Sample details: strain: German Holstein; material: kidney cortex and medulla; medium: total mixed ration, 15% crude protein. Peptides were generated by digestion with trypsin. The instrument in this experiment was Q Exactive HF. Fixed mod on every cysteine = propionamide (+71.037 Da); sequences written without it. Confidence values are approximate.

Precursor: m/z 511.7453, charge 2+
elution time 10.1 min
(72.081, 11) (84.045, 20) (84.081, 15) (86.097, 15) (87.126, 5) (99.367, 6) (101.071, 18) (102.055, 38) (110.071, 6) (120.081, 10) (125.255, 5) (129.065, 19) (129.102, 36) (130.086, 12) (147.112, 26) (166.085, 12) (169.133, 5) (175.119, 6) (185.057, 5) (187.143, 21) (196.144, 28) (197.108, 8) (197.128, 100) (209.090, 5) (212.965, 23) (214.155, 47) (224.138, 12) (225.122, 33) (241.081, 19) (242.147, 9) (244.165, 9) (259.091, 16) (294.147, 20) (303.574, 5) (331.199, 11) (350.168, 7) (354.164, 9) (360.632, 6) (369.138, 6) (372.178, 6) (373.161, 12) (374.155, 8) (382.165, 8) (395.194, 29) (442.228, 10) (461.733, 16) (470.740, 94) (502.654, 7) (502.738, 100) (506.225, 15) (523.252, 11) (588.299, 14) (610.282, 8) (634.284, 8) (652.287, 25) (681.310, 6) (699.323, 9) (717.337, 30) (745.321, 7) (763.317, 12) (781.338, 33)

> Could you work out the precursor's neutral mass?
1021.476 Da, found by subtracting 1.00728 from the m/z and multiplying the difference by 2.

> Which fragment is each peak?
imm. E-H2O (84.045), imm. K-NH3 (84.081), imm. L/I (86.097), a1 (101.071), imm. E (102.055), y1-H2O (129.102), y1-NH3 (130.086), y1 (147.112), a2 (214.155), b2-H2O (224.138), b2-NH3 (225.122), b2 (242.147), y2 (294.147), y3-CH4SO (331.199), b3-NH3 (354.164), int. IEE (372.178), y6-H2O^2+ (382.165), y3 (395.194), p-H2O^2+ (502.738), y4-NH3 (506.225), y4 (523.252), y5-CH4SO (588.299), b5-H2O (610.282), y5-H2O (634.284), y5 (652.287), y6-CH4SO (717.337), y6-H2O (763.317), y6 (781.338)

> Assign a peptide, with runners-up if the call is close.
QIEEQTM[+15.9949]K [99%]